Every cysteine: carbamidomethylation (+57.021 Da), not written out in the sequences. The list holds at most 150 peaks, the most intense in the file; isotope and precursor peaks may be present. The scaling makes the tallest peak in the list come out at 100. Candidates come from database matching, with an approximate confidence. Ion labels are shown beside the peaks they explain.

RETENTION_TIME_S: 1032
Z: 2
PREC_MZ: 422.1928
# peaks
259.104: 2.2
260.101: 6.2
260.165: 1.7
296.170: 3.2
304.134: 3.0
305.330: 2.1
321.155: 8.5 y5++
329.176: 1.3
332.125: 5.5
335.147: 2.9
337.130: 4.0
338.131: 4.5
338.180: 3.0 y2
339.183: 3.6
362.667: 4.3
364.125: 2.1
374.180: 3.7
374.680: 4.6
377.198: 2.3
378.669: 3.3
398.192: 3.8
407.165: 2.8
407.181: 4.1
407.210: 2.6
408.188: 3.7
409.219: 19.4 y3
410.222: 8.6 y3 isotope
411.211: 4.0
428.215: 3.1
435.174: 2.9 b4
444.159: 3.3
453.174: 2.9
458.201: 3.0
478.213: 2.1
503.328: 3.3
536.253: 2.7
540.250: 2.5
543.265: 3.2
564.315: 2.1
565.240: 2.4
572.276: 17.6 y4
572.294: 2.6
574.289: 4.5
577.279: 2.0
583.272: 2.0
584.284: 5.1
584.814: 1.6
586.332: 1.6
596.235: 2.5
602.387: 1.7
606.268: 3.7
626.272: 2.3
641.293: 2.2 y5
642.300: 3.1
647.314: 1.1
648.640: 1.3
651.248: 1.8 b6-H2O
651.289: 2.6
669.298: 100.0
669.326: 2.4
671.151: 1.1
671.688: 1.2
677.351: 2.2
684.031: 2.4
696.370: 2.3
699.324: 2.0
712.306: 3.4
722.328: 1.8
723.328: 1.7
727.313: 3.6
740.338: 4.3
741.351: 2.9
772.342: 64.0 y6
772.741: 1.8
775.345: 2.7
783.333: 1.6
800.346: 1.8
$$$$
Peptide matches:
1. AMS[Dehydrated]YAYR (0.85)
2. none of these (0.15)
Molecular formula: C38H54N10O10S; Error: -4.1 ppm; Bond coverage: 5 of 6; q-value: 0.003; Protein: Large ribosomal subunit protein bL20 (rplT, A5FP04)

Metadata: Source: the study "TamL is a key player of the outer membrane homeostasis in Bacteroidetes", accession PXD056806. The sample was prepared from Flavobacterium johnsoniae. Sample details: medium: CYE medium. Proteolysis was carried out with trypsin. The experiment used timsTOF Pro as its mass spectrometer.